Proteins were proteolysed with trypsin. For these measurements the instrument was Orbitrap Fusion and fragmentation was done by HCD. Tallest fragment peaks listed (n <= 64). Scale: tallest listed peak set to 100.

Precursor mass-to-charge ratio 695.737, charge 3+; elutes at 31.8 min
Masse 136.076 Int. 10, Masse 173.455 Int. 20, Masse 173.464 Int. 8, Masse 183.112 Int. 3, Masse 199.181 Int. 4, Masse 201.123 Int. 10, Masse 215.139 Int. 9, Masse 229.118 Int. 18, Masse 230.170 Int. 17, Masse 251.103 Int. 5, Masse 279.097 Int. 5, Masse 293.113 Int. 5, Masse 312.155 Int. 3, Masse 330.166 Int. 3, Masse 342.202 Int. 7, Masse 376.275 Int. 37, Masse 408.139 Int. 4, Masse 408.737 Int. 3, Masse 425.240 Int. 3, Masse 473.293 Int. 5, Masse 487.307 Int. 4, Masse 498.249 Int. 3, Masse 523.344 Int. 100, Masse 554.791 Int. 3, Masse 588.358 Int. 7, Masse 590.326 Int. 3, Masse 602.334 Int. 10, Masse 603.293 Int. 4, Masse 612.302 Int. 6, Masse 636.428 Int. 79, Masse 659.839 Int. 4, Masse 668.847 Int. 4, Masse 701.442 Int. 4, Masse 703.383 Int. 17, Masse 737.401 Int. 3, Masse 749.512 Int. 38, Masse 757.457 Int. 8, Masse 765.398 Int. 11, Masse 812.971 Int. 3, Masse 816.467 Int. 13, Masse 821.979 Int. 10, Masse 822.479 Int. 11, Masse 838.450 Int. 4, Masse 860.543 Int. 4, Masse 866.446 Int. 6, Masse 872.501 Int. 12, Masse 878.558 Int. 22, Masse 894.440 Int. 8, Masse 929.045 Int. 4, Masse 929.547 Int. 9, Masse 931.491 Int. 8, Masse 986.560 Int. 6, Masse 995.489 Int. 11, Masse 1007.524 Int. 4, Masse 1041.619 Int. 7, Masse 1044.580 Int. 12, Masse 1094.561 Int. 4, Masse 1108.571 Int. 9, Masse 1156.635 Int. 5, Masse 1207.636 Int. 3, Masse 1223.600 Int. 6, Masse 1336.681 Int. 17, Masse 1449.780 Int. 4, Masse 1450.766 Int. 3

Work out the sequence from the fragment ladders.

A neutral mass of 2084.189 Da follows from the precursor at m/z 695.737 with charge 3+.

Series: y; read from: C-terminus; start: water plus a proton (19.018):
y1 376.275: +357.257 = K(+229.16)
y2 523.344: +147.069 = F
y3 636.428: +113.084 = L/I
y4 749.512: +113.084 = L/I
y5 878.558: +129.046 = E
y6 1041.619: +163.061 = Y
y7 1156.635: +115.016 = D
From the last y ion to the whole peptide (MH+): 928.56 = a gap, not read here

b ladder, starting at 1.007 for a proton, read from the N-terminus:
b2 229.118: +228.111 = a gap, perhaps D + L/I, or E + V, or M + P
b3 342.202: +113.084 = L/I
b? 929.547: +587.345 = a gap, not read here
b? 1044.580: +115.033 = D
b? 1207.636: +163.056 = Y
b? 1336.681: +129.045 = E
b? 1449.780: +113.099 = L/I
MH+ less water exceeds the last b ion by 617.41, corresponding to a gap, not read here

Reading, N- to C-terminus: {228.111}L{587.345}DYELLFK[TMT6plex] (unresolved stretches are given as masses). Read L as L or I.

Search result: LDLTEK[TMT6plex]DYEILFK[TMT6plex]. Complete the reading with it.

- LD: calculated 228.111, observed 228.111
- TEK[TMT6plex]: calculated 587.348, observed 587.345
Calculated mass 2084.181 Da; observed 2084.189 Da.

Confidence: 99%
Marked peaks: 523.344: y2, 636.428: y3, 749.512: y4, 376.275: y1, 878.558: y5, 229.118: b2, 1336.681: b9, 230.170: intact tag, 703.383: int TEK[TMT6plex]D, 872.501: y10^2, 1044.580: b7, 765.398: int EK[TMT6plex]DY, 822.479: y9^2 M+1, 201.123: a2, 136.076: immonium Y, 602.334: int EK[TMT6plex]D, 821.979: y9^2, 929.547: b6, 215.139: int LT, 757.457: y8^2, 588.358: int TEK[TMT6plex], 1041.619: y6, 342.202: b3, 986.560: y12^2, 1156.635: y7, 293.113: int YE, 251.103: int DY-28, 473.293: int K[TMT6plex]D, 279.097: int DY, 701.442: int LTEK[TMT6plex], 860.543: y5-18, 668.847: b9^2, 659.839: b9-18^2, 929.045: y11^2, 487.307: int EK[TMT6plex], 1449.780: b10, 408.139: int DYE, 1207.636: b8, 812.971: y9-18^2, 312.155: int DLT-18, 425.240: b4-18, 330.166: int DLT